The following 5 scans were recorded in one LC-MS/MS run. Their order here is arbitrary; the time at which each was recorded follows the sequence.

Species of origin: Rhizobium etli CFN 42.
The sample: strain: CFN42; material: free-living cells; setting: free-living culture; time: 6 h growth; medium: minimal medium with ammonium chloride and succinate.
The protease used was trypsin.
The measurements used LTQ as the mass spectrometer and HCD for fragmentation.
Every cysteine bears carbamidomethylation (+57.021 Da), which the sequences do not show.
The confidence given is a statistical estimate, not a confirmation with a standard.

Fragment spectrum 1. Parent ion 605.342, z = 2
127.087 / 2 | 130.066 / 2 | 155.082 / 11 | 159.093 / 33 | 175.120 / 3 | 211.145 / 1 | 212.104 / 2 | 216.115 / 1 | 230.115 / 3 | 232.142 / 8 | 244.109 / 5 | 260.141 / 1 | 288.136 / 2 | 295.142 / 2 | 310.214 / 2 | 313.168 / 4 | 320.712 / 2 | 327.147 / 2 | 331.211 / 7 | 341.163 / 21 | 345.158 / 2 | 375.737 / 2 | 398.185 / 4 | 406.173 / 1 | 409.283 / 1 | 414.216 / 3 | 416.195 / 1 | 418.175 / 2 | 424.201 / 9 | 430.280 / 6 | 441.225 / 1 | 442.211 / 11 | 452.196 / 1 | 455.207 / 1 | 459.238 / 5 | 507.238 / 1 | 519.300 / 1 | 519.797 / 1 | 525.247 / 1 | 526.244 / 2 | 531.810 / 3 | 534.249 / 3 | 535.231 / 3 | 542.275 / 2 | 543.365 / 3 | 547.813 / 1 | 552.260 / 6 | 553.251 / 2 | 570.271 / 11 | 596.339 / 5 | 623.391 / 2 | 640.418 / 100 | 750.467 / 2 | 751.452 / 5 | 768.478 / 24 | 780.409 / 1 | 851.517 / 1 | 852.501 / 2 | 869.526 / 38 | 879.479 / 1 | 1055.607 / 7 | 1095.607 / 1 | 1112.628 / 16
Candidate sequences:
#1 PGWTQPIVVGR (0.99)
Fragment matches:
127.087 / 2 [a2] | 130.066 / 2 [?] | 155.082 / 11 [b2] | 159.093 / 33 [imm W] | 175.120 / 3 [y1] | 211.145 / 1 [int PI] | 212.104 / 2 [int TQ-18] | 216.115 / 1 [int GW-28] | 230.115 / 3 [int TQ] | 232.142 / 8 [y2] | 244.109 / 5 [int GW] | 260.141 / 1 [int WT-28] | 288.136 / 2 [int WT] | 295.142 / 2 [?] | 310.214 / 2 [int PIV] | 313.168 / 4 [a3] | 320.712 / 2 [y6^2+] | 327.147 / 2 [int GWT-18] | 331.211 / 7 [y3] | 341.163 / 21 [b3] | 345.158 / 2 [int GWT] | 375.737 / 2 [?] | 398.185 / 4 [int WTQ-18] | 406.173 / 1 [?] | 409.283 / 1 [int PIVV] | 414.216 / 3 [a4] | 416.195 / 1 [int WTQ] | 418.175 / 2 [?] | 424.201 / 9 [b4-18] | 430.280 / 6 [y4] | 441.225 / 1 [?] | 442.211 / 11 [b4] | 452.196 / 1 [?] | 455.207 / 1 [?] | 459.238 / 5 [?] | 507.238 / 1 [?] | 519.300 / 1 [y9-18^2+] | 519.797 / 1 [y9-17^2+] | 525.247 / 1 [?] | 526.244 / 2 [?] | 531.810 / 3 [?] | 534.249 / 3 [?] | 535.231 / 3 [?] | 542.275 / 2 [a5] | 543.365 / 3 [y5] | 547.813 / 1 [y10-18^2+] | 552.260 / 6 [b5-18] | 553.251 / 2 [?] | 570.271 / 11 [b5] | 596.339 / 5 [precursor-18^2+] | 623.391 / 2 [y6-17] | 640.418 / 100 [y6] | 750.467 / 2 [?] | 751.452 / 5 [y7-17] | 768.478 / 24 [y7] | 780.409 / 1 [b7] | 851.517 / 1 [y8-18] | 852.501 / 2 [y8-17] | 869.526 / 38 [y8] | 879.479 / 1 [b8] | 1055.607 / 7 [y9] | 1095.607 / 1 [y10-17] | 1112.628 / 16 [y10]
tR = 136.4 min

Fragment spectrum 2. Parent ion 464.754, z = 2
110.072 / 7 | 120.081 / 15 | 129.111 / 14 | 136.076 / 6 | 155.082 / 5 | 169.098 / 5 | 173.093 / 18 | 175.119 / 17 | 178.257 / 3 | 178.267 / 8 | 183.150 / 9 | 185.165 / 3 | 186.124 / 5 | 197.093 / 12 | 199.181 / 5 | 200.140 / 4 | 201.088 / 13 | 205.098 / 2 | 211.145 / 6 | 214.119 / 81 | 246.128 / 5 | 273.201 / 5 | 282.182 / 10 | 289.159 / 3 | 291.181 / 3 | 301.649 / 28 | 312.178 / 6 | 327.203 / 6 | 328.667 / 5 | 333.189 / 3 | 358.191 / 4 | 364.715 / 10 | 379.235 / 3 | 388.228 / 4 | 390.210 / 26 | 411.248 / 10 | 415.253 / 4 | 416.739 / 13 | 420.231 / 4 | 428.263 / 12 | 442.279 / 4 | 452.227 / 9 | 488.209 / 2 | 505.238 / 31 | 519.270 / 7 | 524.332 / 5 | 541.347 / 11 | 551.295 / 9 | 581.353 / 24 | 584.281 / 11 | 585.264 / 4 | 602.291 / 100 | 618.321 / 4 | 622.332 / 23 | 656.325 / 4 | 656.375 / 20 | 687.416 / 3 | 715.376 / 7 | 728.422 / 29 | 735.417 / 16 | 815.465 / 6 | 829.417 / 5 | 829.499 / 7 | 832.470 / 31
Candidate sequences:
#1 AEFGLVHR (0.99)
Fragment matches:
110.072 / 7 [imm H] | 120.081 / 15 [imm F] | 129.111 / 14 [?] | 136.076 / 6 [?] | 155.082 / 5 [?] | 169.098 / 5 [?] | 173.093 / 18 [a2] | 175.119 / 17 [y1] | 178.257 / 3 [?] | 178.267 / 8 [?] | 183.150 / 9 [?] | 185.165 / 3 [?] | 186.124 / 5 [?] | 197.093 / 12 [?] | 199.181 / 5 [?] | 200.140 / 4 [?] | 201.088 / 13 [b2] | 205.098 / 2 [?] | 211.145 / 6 [?] | 214.119 / 81 [?] | 246.128 / 5 [?] | 273.201 / 5 [?] | 282.182 / 10 [?] | 289.159 / 3 [?] | 291.181 / 3 [y5^2+] | 301.649 / 28 [?] | 312.178 / 6 [y2] | 327.203 / 6 [?] | 328.667 / 5 [?] | 333.189 / 3 [?] | 358.191 / 4 [?] | 364.715 / 10 [y6^2+] | 379.235 / 3 [?] | 388.228 / 4 [?] | 390.210 / 26 [?] | 411.248 / 10 [y3] | 415.253 / 4 [?] | 416.739 / 13 [?] | 420.231 / 4 [y7-18^2+] | 428.263 / 12 [?] | 442.279 / 4 [?] | 452.227 / 9 [?] | 488.209 / 2 [?] | 505.238 / 31 [?] | 519.270 / 7 [?] | 524.332 / 5 [y4] | 541.347 / 11 [?] | 551.295 / 9 [?] | 581.353 / 24 [y5] | 584.281 / 11 [?] | 585.264 / 4 [?] | 602.291 / 100 [?] | 618.321 / 4 [?] | 622.332 / 23 [?] | 656.325 / 4 [?] | 656.375 / 20 [?] | 687.416 / 3 [?] | 715.376 / 7 [?] | 728.422 / 29 [y6] | 735.417 / 16 [?] | 815.465 / 6 [?] | 829.417 / 5 [?] | 829.499 / 7 [?] | 832.470 / 31 [?]
tR = 78.1 min

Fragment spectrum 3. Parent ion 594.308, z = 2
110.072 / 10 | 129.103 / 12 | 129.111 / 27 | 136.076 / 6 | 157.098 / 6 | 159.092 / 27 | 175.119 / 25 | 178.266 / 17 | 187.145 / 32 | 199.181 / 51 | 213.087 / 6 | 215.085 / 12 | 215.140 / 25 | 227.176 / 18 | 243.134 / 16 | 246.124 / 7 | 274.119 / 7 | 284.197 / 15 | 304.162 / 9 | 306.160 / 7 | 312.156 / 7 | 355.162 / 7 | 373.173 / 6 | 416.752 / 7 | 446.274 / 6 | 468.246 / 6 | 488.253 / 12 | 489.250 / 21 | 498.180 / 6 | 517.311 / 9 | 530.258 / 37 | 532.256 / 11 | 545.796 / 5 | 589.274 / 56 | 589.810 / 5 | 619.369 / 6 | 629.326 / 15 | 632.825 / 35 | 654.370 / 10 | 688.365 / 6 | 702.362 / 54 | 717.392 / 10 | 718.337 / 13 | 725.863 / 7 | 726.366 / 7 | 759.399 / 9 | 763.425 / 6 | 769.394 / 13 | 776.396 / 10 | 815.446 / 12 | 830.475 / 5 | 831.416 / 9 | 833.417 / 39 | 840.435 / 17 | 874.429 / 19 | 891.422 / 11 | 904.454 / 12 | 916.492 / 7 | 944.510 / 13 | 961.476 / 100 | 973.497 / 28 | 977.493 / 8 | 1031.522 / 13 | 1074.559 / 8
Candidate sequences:
#1 GVDTLLGPEMR (0.99)
Fragment matches:
110.072 / 10 [?] | 129.103 / 12 [a2] | 129.111 / 27 [?] | 136.076 / 6 [?] | 157.098 / 6 [b2] | 159.092 / 27 [?] | 175.119 / 25 [y1] | 178.266 / 17 [?] | 187.145 / 32 [?] | 199.181 / 51 [?] | 213.087 / 6 [?] | 215.085 / 12 [?] | 215.140 / 25 [?] | 227.176 / 18 [?] | 243.134 / 16 [?] | 246.124 / 7 [?] | 274.119 / 7 [?] | 284.197 / 15 [int LLG] | 304.162 / 9 [?] | 306.160 / 7 [y2] | 312.156 / 7 [?] | 355.162 / 7 [b4-18] | 373.173 / 6 [b4] | 416.752 / 7 [?] | 446.274 / 6 [?] | 468.246 / 6 [b5-18] | 488.253 / 12 [?] | 489.250 / 21 [?] | 498.180 / 6 [?] | 517.311 / 9 [?] | 530.258 / 37 [?] | 532.256 / 11 [y4] | 545.796 / 5 [?] | 589.274 / 56 [y5] | 589.810 / 5 [?] | 619.369 / 6 [?] | 629.326 / 15 [?] | 632.825 / 35 [?] | 654.370 / 10 [?] | 688.365 / 6 [?] | 702.362 / 54 [y6] | 717.392 / 10 [?] | 718.337 / 13 [?] | 725.863 / 7 [?] | 726.366 / 7 [?] | 759.399 / 9 [?] | 763.425 / 6 [?] | 769.394 / 13 [?] | 776.396 / 10 [?] | 815.446 / 12 [y7] | 830.475 / 5 [?] | 831.416 / 9 [?] | 833.417 / 39 [?] | 840.435 / 17 [?] | 874.429 / 19 [?] | 891.422 / 11 [?] | 904.454 / 12 [?] | 916.492 / 7 [y8] | 944.510 / 13 [?] | 961.476 / 100 [?] | 973.497 / 28 [?] | 977.493 / 8 [?] | 1031.522 / 13 [y9] | 1074.559 / 8 [?]
tR = 112.9 min

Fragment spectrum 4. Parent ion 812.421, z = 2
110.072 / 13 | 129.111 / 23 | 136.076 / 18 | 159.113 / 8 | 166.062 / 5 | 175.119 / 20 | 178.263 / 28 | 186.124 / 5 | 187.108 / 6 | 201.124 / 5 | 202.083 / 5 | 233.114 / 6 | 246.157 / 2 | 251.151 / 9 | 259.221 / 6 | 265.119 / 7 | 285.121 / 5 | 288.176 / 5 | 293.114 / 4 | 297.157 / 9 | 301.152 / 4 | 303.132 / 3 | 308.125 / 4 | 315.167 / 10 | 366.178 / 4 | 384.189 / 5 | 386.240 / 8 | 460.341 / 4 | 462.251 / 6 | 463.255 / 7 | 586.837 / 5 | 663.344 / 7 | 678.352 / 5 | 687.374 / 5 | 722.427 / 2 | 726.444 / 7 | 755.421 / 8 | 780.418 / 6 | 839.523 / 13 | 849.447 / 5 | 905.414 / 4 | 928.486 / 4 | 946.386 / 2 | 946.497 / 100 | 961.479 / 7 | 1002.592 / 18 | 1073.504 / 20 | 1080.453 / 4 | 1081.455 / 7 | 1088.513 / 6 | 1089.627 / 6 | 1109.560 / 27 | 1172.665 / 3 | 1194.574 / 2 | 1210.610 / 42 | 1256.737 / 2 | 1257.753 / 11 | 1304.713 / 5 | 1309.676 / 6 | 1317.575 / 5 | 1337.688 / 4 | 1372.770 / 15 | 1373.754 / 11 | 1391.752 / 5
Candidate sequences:
#1 LSNVTYPSVSGTGVSR (0.99)
Fragment matches:
110.072 / 13 [?] | 129.111 / 23 [?] | 136.076 / 18 [imm Y] | 159.113 / 8 [int SV-28] | 166.062 / 5 [?] | 175.119 / 20 [y1] | 178.263 / 28 [?] | 186.124 / 5 [?] | 187.108 / 6 [int SV] | 201.124 / 5 [b2] | 202.083 / 5 [int SN] | 233.114 / 6 [?] | 246.157 / 2 [?] | 251.151 / 9 [?] | 259.221 / 6 [?] | 265.119 / 7 [int TY] | 285.121 / 5 [?] | 288.176 / 5 [?] | 293.114 / 4 [?] | 297.157 / 9 [b3-18] | 301.152 / 4 [int SNV] | 303.132 / 3 [int SGTG] | 308.125 / 4 [?] | 315.167 / 10 [b3] | 366.178 / 4 [?] | 384.189 / 5 [?] | 386.240 / 8 [?] | 460.341 / 4 [?] | 462.251 / 6 [?] | 463.255 / 7 [?] | 586.837 / 5 [?] | 663.344 / 7 [y7] | 678.352 / 5 [b6] | 687.374 / 5 [?] | 722.427 / 2 [?] | 726.444 / 7 [?] | 755.421 / 8 [?] | 780.418 / 6 [?] | 839.523 / 13 [?] | 849.447 / 5 [y9] | 905.414 / 4 [?] | 928.486 / 4 [y10-18] | 946.386 / 2 [?] | 946.497 / 100 [y10] | 961.479 / 7 [?] | 1002.592 / 18 [?] | 1073.504 / 20 [?] | 1080.453 / 4 [?] | 1081.455 / 7 [?] | 1088.513 / 6 [?] | 1089.627 / 6 [?] | 1109.560 / 27 [y11] | 1172.665 / 3 [?] | 1194.574 / 2 [?] | 1210.610 / 42 [y12] | 1256.737 / 2 [?] | 1257.753 / 11 [?] | 1304.713 / 5 [?] | 1309.676 / 6 [y13] | 1317.575 / 5 [?] | 1337.688 / 4 [?] | 1372.770 / 15 [?] | 1373.754 / 11 [?] | 1391.752 / 5 [?]
tR = 89.9 min

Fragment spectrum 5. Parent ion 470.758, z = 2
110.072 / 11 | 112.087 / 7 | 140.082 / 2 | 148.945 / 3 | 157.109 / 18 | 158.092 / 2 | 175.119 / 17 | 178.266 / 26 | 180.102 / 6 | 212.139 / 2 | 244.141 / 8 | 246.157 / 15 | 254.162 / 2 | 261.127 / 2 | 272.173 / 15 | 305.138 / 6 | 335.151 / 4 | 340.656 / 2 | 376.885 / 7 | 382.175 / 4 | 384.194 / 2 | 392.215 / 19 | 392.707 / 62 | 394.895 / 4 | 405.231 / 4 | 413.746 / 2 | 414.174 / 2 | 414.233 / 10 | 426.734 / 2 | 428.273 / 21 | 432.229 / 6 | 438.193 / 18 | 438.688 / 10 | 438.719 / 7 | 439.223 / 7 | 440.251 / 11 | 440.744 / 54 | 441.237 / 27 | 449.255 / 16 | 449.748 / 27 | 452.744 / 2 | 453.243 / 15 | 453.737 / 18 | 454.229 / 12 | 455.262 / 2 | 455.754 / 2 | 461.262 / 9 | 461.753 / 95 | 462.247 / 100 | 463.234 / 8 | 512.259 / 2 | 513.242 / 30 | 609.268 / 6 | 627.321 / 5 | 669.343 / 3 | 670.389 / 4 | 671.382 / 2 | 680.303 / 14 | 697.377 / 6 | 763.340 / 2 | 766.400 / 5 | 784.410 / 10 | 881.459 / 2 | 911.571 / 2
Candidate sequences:
#1 RSPGN[+0.9840]RPR (0.90)
Fragment matches:
110.072 / 11 [?] | 112.087 / 7 [imm R-17] | 140.082 / 2 [?] | 148.945 / 3 [?] | 157.109 / 18 [y1-18] | 158.092 / 2 [y1-17] | 175.119 / 17 [y1] | 178.266 / 26 [?] | 180.102 / 6 [?] | 212.139 / 2 [?] | 244.141 / 8 [b2] | 246.157 / 15 [?] | 254.162 / 2 [y2-18] | 261.127 / 2 [?] | 272.173 / 15 [y2] | 305.138 / 6 [?] | 335.151 / 4 [?] | 340.656 / 2 [?] | 376.885 / 7 [?] | 382.175 / 4 [?] | 384.194 / 2 [y7-17^2+] | 392.215 / 19 [?] | 392.707 / 62 [y7^2+] | 394.895 / 4 [?] | 405.231 / 4 [?] | 413.746 / 2 [?] | 414.174 / 2 [?] | 414.233 / 10 [?] | 426.734 / 2 [?] | 428.273 / 21 [y3] | 432.229 / 6 [?] | 438.193 / 18 [?] | 438.688 / 10 [?] | 438.719 / 7 [?] | 439.223 / 7 [?] | 440.251 / 11 [?] | 440.744 / 54 [?] | 441.237 / 27 [?] | 449.255 / 16 [?] | 449.748 / 27 [?] | 452.744 / 2 [?] | 453.243 / 15 [?] | 453.737 / 18 [?] | 454.229 / 12 [?] | 455.262 / 2 [?] | 455.754 / 2 [?] | 461.262 / 9 [?] | 461.753 / 95 [precursor-18^2+] | 462.247 / 100 [precursor-17^2+] | 463.234 / 8 [?] | 512.259 / 2 [?] | 513.242 / 30 [b5] | 609.268 / 6 [?] | 627.321 / 5 [?] | 669.343 / 3 [b6] | 670.389 / 4 [?] | 671.382 / 2 [?] | 680.303 / 14 [?] | 697.377 / 6 [y6] | 763.340 / 2 [?] | 766.400 / 5 [b7] | 784.410 / 10 [y7] | 881.459 / 2 [?] | 911.571 / 2 [?]
tR = 24.4 min